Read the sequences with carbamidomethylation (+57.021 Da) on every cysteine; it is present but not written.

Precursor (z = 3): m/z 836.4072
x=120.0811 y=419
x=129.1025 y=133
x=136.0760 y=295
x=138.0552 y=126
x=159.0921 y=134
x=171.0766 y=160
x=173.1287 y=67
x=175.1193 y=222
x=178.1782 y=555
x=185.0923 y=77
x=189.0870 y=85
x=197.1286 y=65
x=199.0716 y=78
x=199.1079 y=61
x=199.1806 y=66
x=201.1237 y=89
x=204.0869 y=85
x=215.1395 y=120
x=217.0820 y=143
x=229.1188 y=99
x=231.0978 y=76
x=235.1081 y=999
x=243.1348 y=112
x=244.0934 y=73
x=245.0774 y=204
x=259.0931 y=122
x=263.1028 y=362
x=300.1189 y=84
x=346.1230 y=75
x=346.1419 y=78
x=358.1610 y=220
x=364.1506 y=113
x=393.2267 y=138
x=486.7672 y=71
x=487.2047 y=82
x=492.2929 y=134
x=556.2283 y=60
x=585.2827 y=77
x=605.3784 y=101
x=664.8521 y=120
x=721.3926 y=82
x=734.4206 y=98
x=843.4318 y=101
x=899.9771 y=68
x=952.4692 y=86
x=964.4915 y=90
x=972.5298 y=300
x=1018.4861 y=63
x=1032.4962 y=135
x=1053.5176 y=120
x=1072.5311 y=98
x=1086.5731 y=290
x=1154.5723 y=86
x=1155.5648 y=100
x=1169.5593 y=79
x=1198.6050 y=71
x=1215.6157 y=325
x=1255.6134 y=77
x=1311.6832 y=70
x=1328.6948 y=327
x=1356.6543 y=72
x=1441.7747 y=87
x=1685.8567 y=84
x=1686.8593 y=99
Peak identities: 235.11 (a2); 120.08 (imm. F); 263.10 (b2); 1328.69 (y11); 1215.62 (y10); 972.53 (y8); 1086.57 (y9); 175.12 (y1); 358.16 (Q(+0.98)ID internal); 245.08 (DE internal); 171.08 (TS-18 internal); 217.08 (SE internal); 393.23 (y3); 492.29 (y4); 259.09 (EQ(+0.98) internal); 664.85 (y11^2); 215.14 (Q(+0.98)I-28 internal); 364.15 (b3); 243.13 (Q(+0.98)I internal); 605.38 (y5); 843.43 (y14^2); 229.12 (ID internal); 1686.86 (y14 iso1); 1072.53 (y18^2); 734.42 (y6); 964.49 (y16^2); 201.12 (ID-28 internal); 1441.77 (y12); 189.09 (TS internal); 1685.86 (y14); 487.20 (EQ(+0.98)ID internal); 721.39 (y12^2); 346.14 (b3-18); 199.07 (SE-18 internal); 231.10 (TE internal); 346.12 (SEQ(+0.98) internal); 244.09 (Q(+0.98)N internal); 486.77 (y8^2); 1311.68 (y11-17); 899.98 (y15^2)
Call: DFTSEQ(+0.98)IDEILQ(+0.98)NHTEIVFAR
Confidence in the match: fairly high, 95%
Molecular formula: C110H167N27O40; Bond coverage: 15 of 20; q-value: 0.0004; Neutral mass: 2506.200 Da

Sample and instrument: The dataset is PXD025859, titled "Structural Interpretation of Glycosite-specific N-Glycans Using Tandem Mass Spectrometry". Conditions of this sample: organism: Mus musculus; material: brain; treatment: sialidase. For digestion, trypsin was used. Fragment spectra were generated by HCD and measured on Orbitrap Fusion Lumos.